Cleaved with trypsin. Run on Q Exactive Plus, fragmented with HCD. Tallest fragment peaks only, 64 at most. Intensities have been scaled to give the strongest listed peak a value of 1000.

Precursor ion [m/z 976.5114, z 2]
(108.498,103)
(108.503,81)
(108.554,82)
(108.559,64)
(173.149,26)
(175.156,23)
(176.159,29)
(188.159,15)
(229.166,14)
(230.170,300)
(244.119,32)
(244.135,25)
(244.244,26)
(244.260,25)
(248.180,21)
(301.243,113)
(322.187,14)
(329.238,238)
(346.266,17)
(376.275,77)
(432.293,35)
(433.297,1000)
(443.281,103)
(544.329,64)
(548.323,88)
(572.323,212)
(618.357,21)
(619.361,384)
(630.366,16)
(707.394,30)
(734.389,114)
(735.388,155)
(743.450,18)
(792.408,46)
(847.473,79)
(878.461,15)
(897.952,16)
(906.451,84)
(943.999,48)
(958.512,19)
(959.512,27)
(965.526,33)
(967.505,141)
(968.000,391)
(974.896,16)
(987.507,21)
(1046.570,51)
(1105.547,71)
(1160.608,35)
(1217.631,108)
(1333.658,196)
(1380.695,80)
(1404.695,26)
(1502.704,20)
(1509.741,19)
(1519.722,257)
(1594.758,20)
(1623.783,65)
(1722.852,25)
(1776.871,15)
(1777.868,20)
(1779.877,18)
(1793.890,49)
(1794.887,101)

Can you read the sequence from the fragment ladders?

The 2+ precursor ion, m/z 976.5114, has neutral mass 1951.008 Da.

y series, C-terminal residue first, counted from water plus a proton (19.018):
y1 376.275: +357.257 = K(+229.16)
y2 433.297: +57.022 = G
y3 548.323: +115.026 = D
y4 619.361: +71.038 = A
y5 734.389: +115.028 = D
y6 847.473: +113.084 = L/I
y8 1046.570: +199.097 = a gap consistent with A + Q
y9 1160.608: +114.038 = N
y10 1217.631: +57.023 = G
y11 1380.695: +163.064 = Y
y12 1509.741: +129.046 = E
y13 1623.783: +114.042 = N
From the last y ion to the intact peptide (MH+): 328.23 = V with the terminal +229.16

The b ions, taken from the N-terminus, build up from a proton (1.007):
b1 329.238: +328.231 = V with the terminal +229.16
b2 443.281: +114.043 = N
b3 572.323: +129.042 = E
b4 735.388: +163.065 = Y
b5 792.408: +57.020 = G
b6 906.451: +114.043 = N
b8 1105.547: +199.096 = a gap consistent with A + Q
b10 1333.658: +228.111 = a gap consistent with D + L/I, or E + V, or M + P
b11 1404.695: +71.037 = A
b12 1519.722: +115.027 = D
From the last b ion to the whole peptide (MH+, less water): 414.28 = a gap consistent with G + K(+229.16)

Combined: (+229.16)-VNEYGN<199.096>LDADGK(+229.16). These steps give only the mass of each gap. I and L are not distinguished.

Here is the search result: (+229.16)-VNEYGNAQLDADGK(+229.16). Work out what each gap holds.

199.096 = AQ (calculated 199.096)
Calculated mass 1951.005 Da; observed 1951.008 Da.

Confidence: high
Fragment ions: 376.275 y1; 433.297 y2; 548.323 y3; 619.361 y4; 734.389 y5; 847.473 y6; 1046.570 y8; 1160.608 y9; 1217.631 y10; 1380.695 y11; 1509.741 y12; 1623.783 y13; 329.238 b1; 443.281 b2; 572.323 b3; 735.388 b4; 792.408 b5; 906.451 b6; 1105.547 b8; 1333.658 b10; 1404.695 b11; 1519.722 b12; 958.512 y7-NH3; 1502.704 b12-NH3; 301.243 a1; 544.329 a3; 707.394 a4; 878.461 a6; 967.505 prec-H2O^2; 968.000 prec-NH3^2; 230.170 intact tag